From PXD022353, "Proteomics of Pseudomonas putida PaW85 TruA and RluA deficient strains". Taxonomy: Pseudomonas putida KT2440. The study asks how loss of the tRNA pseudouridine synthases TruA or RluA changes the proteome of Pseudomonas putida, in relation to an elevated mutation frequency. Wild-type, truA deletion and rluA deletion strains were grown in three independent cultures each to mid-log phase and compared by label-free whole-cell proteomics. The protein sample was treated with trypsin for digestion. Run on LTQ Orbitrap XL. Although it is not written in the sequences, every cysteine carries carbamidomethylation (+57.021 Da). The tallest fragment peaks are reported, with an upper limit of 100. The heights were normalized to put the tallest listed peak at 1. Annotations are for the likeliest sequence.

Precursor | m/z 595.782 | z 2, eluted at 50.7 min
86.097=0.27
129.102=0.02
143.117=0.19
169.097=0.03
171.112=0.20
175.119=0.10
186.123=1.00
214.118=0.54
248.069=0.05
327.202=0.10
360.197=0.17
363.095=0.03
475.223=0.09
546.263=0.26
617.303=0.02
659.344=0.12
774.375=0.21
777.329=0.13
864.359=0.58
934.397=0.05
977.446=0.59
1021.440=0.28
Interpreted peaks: y(1) +R = 175.119; y(4) +GGA = 360.197; y(6) +EQ = 617.303; y(7) +C = 777.329; y(8) +S = 864.359; y(9) +L = 977.446; b(2) +NV = 214.118; b(3) +L = 327.202; a(2) = 186.123; int(SC) = 248.069; imm. L/I = 86.097
ID: NVLSCEQGGAR
Posterior probability: 99%
PTMs: only the fixed ones
Elemental formula: C46H79N17O18S
Calculated mass: 1189.5510 Da
Cleavages seen: 6 of 10
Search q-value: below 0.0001
Taxon: Pseudomonas putida
Order not fixed by the main ion series: N1-V2, E6-Q7, G8-A10